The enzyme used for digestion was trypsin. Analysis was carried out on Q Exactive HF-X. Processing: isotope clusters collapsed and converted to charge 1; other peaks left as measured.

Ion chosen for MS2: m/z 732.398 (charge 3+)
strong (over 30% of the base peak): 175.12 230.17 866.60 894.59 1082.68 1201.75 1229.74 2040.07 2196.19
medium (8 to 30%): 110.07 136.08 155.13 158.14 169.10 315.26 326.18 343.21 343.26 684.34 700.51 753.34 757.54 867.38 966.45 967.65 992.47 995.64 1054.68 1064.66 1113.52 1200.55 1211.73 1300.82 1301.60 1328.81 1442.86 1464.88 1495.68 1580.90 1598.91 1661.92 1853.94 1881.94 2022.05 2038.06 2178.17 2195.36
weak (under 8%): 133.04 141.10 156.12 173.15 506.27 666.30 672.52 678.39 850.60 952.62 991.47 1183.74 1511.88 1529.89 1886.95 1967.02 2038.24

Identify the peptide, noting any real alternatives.
[TMT6plex]-LK[TMT6plex]GHTSFVNSC[Carbamidomethyl]YPAR
ID confidence: 0.99
Alternative assignments: none in contention

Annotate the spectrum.
175.12 -> y1 | 343.21 -> y3 | 506.27 -> y4 | 666.30 -> y5 | 753.34 -> y6 | 867.38 -> y7 | 966.45 -> y8 | 1113.52 -> y9 | 1200.55 -> y10 | 1301.60 -> y11 | 1495.68 -> y13 | 343.26 -> b1 | 700.51 -> b2 | 757.54 -> b3 | 894.59 -> b4 | 995.64 -> b5 | 1082.68 -> b6 | 1229.74 -> b7 | 1328.81 -> b8 | 1442.86 -> b9 | 1529.89 -> b10 | 326.18 -> y3-NH3 | 1064.66 -> b6-H2O | 1211.73 -> b7-H2O | 1511.88 -> b10-H2O | 315.26 -> a1 | 672.52 -> a2 | 866.60 -> a4 | 967.65 -> a5 | 1054.68 -> a6 | 1201.75 -> a7 | 1300.82 -> a8 | 141.10 -> int. PA-CO | 169.10 -> int. PA | 110.07 -> H immonium | 133.04 -> C(cam) immonium | 136.08 -> Y immonium | 230.17 -> intact tag